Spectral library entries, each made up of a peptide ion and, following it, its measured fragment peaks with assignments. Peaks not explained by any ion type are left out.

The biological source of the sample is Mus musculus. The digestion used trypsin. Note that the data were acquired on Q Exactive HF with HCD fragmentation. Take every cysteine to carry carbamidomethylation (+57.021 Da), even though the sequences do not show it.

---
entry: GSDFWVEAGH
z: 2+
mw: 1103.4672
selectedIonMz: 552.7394
Mz: [120.08, 127.05, 156.08, 159.09, 213.10, 242.08, 260.09, 284.13, 395.17, 413.18, 512.24, 698.32]
y: [999, 93, 412, 229, 224, 258, 206, 259, 150, 203, 337, 201]
assignment: ["immonium F", "b2-18", "y1", "immonium W", "y2", "b3-18", "b3", "y3", "y4-18", "y4", "y5", "y6"]
Confidence in the match: 0.99

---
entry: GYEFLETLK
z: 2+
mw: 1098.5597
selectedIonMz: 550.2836
Mz: [120.08, 129.10, 130.09, 136.08, 147.11, 193.10, 221.09, 233.16, 243.13, 260.20, 261.16, 361.24, 390.20, 472.27, 490.28, 603.37, 750.44, 861.47, 879.48]
y: [154, 128, 87, 639, 170, 999, 227, 52, 48, 56, 47, 122, 35, 44, 116, 139, 238, 62, 210]
assignment: ["immonium F", "y1-18", "y1-17", "immonium Y", "y1", "a2", "b2", "int. FL-28", "int. LE", "y2", "int. FL", "y3", "int. EFL", "y4-18", "y4", "y5", "y6", "y7-18", "y7"]
Confidence in the match: 0.99

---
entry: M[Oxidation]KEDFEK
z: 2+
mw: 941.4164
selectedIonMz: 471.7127
Mz: [120.08, 129.10, 130.09, 147.11, 212.14, 258.14, 276.14, 276.15, 325.15, 392.14, 398.20, 405.18, 423.22, 439.71, 520.20, 538.25, 649.28, 667.29, 795.39]
y: [162, 999, 395, 650, 184, 142, 78, 120, 52, 52, 60, 57, 174, 305, 86, 151, 166, 414, 135]
assignment: ["immonium F", "y1-18", "y1-17", "y1", "b2-64", "y2-18", "b2", "y2", "y5-18(2+)", "int. EDF", "y6(2+)", "b3", "y3", "p-64(2+)", "b4", "y4", "y5-18", "y5", "y6"]
Confidence in the match: 0.99